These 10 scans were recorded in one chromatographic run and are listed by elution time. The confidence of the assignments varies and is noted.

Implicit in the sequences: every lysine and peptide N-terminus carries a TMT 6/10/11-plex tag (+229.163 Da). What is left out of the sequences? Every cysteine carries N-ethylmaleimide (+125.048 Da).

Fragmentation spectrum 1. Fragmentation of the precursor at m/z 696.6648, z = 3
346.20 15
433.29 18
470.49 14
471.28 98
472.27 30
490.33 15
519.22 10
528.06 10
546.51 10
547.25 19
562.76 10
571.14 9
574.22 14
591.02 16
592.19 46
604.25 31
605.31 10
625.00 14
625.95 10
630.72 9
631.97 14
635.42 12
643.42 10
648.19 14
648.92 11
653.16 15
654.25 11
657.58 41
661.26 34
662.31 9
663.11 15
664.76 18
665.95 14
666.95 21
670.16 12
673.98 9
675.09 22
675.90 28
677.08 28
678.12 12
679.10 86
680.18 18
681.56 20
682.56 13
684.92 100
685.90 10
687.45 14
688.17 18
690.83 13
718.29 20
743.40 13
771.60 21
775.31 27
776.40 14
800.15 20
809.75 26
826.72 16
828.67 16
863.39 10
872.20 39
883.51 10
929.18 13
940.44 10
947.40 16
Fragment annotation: 346.20 -> y4, 471.28 -> b2, 472.27 -> b2 isotope, 547.25 -> y7, 604.25 -> y8, 605.31 -> y8 isotope, 631.97 -> y18^2+, 657.58 -> b14^2+, 661.26 -> y9, 662.31 -> y9 isotope, 718.29 -> y10, 771.60 -> b18^2+, 775.31 -> y11, 776.40 -> y11 isotope, 872.20 -> b21^2+, 883.51 -> b8, 929.18 -> b23^2+, 940.44 -> b9, 947.40 -> y13
First choice: QIPGGGSGGGGSGS[+27.9949]GGGGGGSGGGR, probability 80%; QIPGGGSGGGGS[+27.9949]GSGGGGGGSGGGR, probability 5%; anything else, probability 15%
These differ only in where the modification sits.

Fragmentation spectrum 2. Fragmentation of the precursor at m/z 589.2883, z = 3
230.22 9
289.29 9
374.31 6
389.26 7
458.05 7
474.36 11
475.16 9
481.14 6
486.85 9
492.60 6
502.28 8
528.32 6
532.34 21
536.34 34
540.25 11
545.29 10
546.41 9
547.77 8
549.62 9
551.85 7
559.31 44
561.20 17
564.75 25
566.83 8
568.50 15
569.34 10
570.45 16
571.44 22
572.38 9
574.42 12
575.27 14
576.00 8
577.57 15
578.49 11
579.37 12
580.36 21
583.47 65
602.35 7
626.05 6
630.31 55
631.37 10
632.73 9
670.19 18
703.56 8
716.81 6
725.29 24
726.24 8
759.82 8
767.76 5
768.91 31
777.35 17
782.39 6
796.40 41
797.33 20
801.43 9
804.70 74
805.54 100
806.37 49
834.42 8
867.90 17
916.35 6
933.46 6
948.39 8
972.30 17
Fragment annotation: 230.22 -> y4^2+, 289.29 -> y3 or a1, 374.31 -> b2, 474.36 -> a3, 502.28 -> b3, 540.25 -> b9^2+, 559.31 -> b4, 583.47 -> prec-H2O^3+, 602.35 -> a5, 630.31 -> b5, 631.37 -> b5 isotope, 632.73 -> y11^2+, 670.19 -> y5-NH3, 725.29 -> y13^2+, 767.76 -> b12^2+, 777.35 -> b6, 796.40 -> b13^2+, 801.43 -> y6-NH3, 834.42 -> b7, 948.39 -> b8
First choice: SGQGAFGNMCR[+14.0157]GGR, probability 90%
Monoisotopic mass: 1764.8351 Da; Matched intensity: 34%; Order not shown by the fragments: R11-G12

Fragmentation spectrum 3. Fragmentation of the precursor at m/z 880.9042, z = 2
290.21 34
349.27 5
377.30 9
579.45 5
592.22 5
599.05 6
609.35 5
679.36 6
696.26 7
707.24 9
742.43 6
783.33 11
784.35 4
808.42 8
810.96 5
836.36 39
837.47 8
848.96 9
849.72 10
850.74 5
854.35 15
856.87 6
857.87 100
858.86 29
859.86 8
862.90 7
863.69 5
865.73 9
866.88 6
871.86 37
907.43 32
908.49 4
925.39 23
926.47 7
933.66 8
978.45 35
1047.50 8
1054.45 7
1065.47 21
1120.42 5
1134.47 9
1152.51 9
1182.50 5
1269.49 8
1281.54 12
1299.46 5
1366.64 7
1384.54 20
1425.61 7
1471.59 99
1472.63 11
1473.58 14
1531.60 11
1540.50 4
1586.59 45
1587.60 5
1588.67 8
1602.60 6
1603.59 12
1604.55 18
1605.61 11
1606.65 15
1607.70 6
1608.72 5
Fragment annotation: 290.21 -> y2, 349.27 -> a1, 377.30 -> b1, 579.45 -> b3, 592.22 -> y5-NH3, 609.35 -> y5, 679.36 -> a4, 696.26 -> y6, 707.24 -> b4, 783.33 -> y7, 784.35 -> y7 isotope, 808.42 -> a5, 836.36 -> b5, 837.47 -> b5 isotope, 854.35 -> y8, 871.86 -> prec-H2O^2+, 907.43 -> b6, 908.49 -> b6 isotope, 925.39 -> y9, 926.47 -> y9 isotope, 978.45 -> b7, 1047.50 -> b8-H2O, 1054.45 -> y10, 1065.47 -> b8, 1134.47 -> b9-H2O, 1152.51 -> b9, 1182.50 -> y11, 1269.49 -> y12, 1281.54 -> b10-H2O, 1299.46 -> b10, 1366.64 -> y13-H2O, 1384.54 -> y13, 1471.59 -> b12, 1472.63 -> b12 isotope, 1586.59 -> b13, 1587.60 -> b13 isotope
First choice: FS[+27.9949]SQEAASSFGDDR, probability 75%; FSS[+27.9949]QEAASSFGDDR, probability 15%
These differ only in where the modification sits.

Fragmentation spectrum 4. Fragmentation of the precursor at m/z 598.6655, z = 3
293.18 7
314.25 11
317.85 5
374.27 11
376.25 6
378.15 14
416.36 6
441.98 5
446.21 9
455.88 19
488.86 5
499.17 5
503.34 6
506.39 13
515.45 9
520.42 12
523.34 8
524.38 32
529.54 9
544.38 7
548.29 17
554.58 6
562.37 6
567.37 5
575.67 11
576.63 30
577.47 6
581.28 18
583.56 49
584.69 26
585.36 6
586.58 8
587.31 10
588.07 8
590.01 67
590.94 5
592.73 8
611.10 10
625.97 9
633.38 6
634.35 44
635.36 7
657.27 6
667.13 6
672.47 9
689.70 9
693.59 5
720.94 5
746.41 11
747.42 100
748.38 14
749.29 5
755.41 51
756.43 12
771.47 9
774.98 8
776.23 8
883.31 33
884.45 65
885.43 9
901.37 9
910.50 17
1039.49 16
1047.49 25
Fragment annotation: 378.15 -> y7^2+, 416.36 -> y3, 455.88 -> b5^2+, 506.39 -> b2, 520.42 -> b6^2+, 524.38 -> y9^2+, 544.38 -> y4, 581.28 -> y10^2+ or b8-H2O^2+, 590.01 -> b8^2+, 625.97 -> b9^2+, 634.35 -> b3, 635.36 -> b3 isotope, 689.70 -> b10^2+, 746.41 -> b11^2+, 747.42 -> b4, 748.38 -> b4 isotope, 755.41 -> y7, 756.43 -> y7 isotope, 884.45 -> y8, 885.43 -> y8 isotope, 910.50 -> b5, 1039.49 -> b6, 1047.49 -> y9
First choice: IYQIYEGT[-18.0106]AQIQR, probability 85%; anything else, probability 15%
Monoisotopic mass: 1792.9675 Da; Matched intensity: 58%; Order not shown by the fragments: I1-Y2, G7-T8, Q12-R13

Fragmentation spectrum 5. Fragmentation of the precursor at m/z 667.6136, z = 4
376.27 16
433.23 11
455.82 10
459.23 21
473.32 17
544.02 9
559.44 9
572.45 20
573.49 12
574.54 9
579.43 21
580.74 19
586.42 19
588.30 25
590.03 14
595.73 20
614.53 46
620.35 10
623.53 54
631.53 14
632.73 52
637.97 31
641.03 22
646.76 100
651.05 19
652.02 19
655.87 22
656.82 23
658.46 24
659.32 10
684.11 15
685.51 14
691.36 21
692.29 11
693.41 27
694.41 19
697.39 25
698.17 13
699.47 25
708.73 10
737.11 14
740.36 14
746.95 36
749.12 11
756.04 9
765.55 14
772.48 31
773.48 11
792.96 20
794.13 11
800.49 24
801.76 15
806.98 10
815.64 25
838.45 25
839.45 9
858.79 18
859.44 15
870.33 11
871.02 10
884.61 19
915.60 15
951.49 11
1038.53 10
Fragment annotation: none made
First choice: no confident match

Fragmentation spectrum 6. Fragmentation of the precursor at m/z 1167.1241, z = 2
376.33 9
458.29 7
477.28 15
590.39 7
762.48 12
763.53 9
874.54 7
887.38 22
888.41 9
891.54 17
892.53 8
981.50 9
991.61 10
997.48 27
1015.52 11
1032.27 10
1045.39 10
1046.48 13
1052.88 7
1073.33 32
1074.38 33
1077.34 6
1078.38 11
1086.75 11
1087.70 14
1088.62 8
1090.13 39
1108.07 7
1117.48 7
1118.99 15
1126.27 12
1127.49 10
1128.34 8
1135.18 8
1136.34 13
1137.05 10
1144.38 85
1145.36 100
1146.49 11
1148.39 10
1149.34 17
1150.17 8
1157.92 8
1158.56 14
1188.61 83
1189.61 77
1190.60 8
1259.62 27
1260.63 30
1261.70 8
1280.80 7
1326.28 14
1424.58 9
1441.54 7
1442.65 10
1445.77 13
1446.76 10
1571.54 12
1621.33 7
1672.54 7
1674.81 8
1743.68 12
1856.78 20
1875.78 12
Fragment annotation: 376.33 -> y1, 458.29 -> b2, 477.28 -> y2, 590.39 -> y3, 762.48 -> y5, 874.54 -> y6-NH3, 891.54 -> y6, 892.53 -> y6 isotope, 1046.48 -> a6, 1074.38 -> b6, 1117.48 -> a7, 1145.36 -> b7, 1146.49 -> b7 isotope, 1157.92 -> prec-H2O^2+, 1188.61 -> y9, 1189.61 -> y9 isotope, 1259.62 -> y10, 1424.58 -> b10-H2O, 1442.65 -> b10, 1445.77 -> y11, 1446.76 -> y11 isotope, 1571.54 -> b11, 1672.54 -> b12, 1743.68 -> b13, 1856.78 -> b14, 1875.78 -> y14
First choice: DISN[+0.9840]CWAPTVETAITK, probability 65%; DISNCWAPTVETAITK as its M+1 isotope, probability 25%
Deamidation and a 13C precursor both add about 1 Da.

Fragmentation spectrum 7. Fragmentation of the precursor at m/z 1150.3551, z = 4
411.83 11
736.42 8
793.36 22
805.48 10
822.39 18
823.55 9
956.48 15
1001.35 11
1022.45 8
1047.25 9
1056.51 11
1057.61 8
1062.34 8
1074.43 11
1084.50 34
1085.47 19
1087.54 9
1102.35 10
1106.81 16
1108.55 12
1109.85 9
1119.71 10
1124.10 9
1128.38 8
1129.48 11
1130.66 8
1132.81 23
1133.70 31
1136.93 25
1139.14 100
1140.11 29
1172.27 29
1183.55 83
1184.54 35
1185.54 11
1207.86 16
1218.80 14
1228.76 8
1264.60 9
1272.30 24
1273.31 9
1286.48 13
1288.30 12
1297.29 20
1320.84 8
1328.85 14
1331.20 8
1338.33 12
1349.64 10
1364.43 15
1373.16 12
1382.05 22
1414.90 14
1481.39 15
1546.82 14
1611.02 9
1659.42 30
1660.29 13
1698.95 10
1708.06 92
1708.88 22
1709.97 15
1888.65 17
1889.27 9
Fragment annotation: 411.83 -> y7^2+, 736.42 -> b4, 793.36 -> b5, 805.48 -> y20^3+ or y7-NH3, 822.39 -> y7, 823.55 -> y7 isotope, 956.48 -> b6, 1056.51 -> a7, 1074.43 -> y28^3+, 1084.50 -> b7, 1085.47 -> b7 isotope, 1106.81 -> y29^3+, 1128.38 -> b19^2+, 1139.14 -> y30^3+, 1172.27 -> y19^2+ or y31^3+, 1183.55 -> b8, 1184.54 -> b8 isotope, 1207.86 -> y20^2+, 1272.30 -> y21^2+, 1328.85 -> y22^2+, 1331.20 -> y35^3+, 1349.64 -> a10, 1364.43 -> y23^2+, 1414.90 -> y24^2+, 1546.82 -> y26^2+, 1611.02 -> y28^2+, 1659.42 -> y29^2+, 1698.95 -> y30-H2O^2+, 1708.06 -> y30^2+, 1888.65 -> b31^2+
First choice: LYTEGYQVPPGATYTAIEAPKGEFGVYLVSDGSSRPYR as its M+1 isotope, probability 90%
Monoisotopic mass: 4596.3582 Da; Matched intensity: 61%; Order not shown by the fragments: L1-T3, G11-A12, T13-Y14, P20-D31, G32-R38

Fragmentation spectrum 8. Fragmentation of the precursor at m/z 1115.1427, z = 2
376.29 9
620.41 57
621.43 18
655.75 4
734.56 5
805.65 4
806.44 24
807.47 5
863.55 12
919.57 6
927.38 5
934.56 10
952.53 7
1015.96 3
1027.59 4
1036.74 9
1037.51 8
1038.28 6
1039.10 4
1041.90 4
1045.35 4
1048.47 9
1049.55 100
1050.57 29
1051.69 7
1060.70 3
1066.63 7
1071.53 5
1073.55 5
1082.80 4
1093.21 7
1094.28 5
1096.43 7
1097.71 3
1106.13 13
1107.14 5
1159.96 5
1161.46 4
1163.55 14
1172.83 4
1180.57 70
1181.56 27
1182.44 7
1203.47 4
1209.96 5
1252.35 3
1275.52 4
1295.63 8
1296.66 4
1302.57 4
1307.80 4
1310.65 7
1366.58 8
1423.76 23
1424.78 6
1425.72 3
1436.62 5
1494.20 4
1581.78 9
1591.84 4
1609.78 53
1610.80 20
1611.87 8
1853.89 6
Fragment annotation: 376.29 -> y1, 620.41 -> y3, 621.43 -> y3 isotope, 734.56 -> b2, 806.44 -> y4, 807.47 -> y4 isotope, 863.55 -> b3, 919.57 -> y5, 934.56 -> b4, 1048.47 -> y6-H2O, 1049.55 -> b5, 1050.57 -> b5 isotope, 1066.63 -> y6, 1106.13 -> prec-H2O^2+, 1163.55 -> b6, 1180.57 -> y7, 1181.56 -> y7 isotope, 1295.63 -> y8, 1296.66 -> y8 isotope, 1310.65 -> b7, 1366.58 -> y9, 1423.76 -> b8, 1424.78 -> b8 isotope, 1581.78 -> a9, 1591.84 -> b9-H2O, 1609.78 -> b9, 1610.80 -> b9 isotope, 1853.89 -> b11
First choice: FKEAN[+0.9840]NFLWPFK, probability 80%; FKEANN[+0.9840]FLWPFK, probability 20%
These differ only in where the modification sits.

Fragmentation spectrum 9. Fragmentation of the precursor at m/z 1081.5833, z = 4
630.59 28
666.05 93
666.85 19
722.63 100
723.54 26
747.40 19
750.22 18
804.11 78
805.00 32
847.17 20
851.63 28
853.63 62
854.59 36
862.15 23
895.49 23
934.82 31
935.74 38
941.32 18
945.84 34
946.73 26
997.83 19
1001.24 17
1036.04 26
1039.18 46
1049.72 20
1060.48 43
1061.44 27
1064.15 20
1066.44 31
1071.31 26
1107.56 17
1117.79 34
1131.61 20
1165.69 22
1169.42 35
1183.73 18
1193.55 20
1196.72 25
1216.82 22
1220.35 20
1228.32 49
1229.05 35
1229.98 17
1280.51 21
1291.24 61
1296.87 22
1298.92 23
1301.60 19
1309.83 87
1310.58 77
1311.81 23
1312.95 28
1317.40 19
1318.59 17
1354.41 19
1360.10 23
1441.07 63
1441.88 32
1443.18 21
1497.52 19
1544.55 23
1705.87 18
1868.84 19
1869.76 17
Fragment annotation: 630.59 -> b8^2+, 666.05 -> b9^2+ or y12^2+, 722.63 -> b10^2+, 747.40 -> y7, 804.11 -> b11^2+, 853.63 -> b12^2+, 934.82 -> y18^2+, 945.84 -> b5, 1131.61 -> b7, 1165.69 -> y11-H2O, 1183.73 -> y11, 1216.82 -> b31^3+ or y23-H2O^2+, 1228.32 -> b19^2+, 1309.83 -> y25^2+, 1317.40 -> b34^3+, 1441.07 -> y27^2+, 1497.52 -> b25^2+ or y28^2+, 1705.87 -> b12, 1868.84 -> y18 or y36^2+
First choice: KGSITSVQAIYVPADDLTDPAPATTFAHLDATTVLSR plus a sodium ion in place of a proton (+21.982 Da), site not determined, probability 40%; anything else, probability 60%

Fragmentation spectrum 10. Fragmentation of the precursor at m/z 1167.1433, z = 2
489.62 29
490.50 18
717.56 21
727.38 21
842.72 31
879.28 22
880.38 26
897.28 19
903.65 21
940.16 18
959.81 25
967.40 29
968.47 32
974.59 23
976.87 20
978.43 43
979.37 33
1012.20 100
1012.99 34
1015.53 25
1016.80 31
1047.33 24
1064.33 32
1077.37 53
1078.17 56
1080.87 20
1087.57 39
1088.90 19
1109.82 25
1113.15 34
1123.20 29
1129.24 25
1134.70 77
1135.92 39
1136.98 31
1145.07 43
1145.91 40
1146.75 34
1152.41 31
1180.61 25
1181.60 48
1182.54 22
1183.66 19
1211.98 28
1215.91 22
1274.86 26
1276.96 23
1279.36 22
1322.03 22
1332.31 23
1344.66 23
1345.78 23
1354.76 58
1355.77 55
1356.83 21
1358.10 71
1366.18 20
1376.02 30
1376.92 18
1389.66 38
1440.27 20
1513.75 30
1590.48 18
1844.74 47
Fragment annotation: 717.56 -> y4, 727.38 -> y12^2+, 879.28 -> b5, 903.65 -> y6, 974.59 -> y7, 978.43 -> b6, 979.37 -> b6 isotope, 1047.33 -> a7, 1087.57 -> y8, 1354.76 -> y11, 1355.77 -> y11 isotope
First choice: NGYSCVPVALAEGLDIK as its M+1 isotope, probability 80%; anything else, probability 20%

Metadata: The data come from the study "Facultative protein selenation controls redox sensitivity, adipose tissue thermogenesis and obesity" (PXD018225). The sample was obtained from Mus musculus. Cleaved with trypsin. The mass spectrometer used was LTQ Orbitrap Velos, with CID as the fragmentation method. Fragment m/z values are accurate only to about 0.5.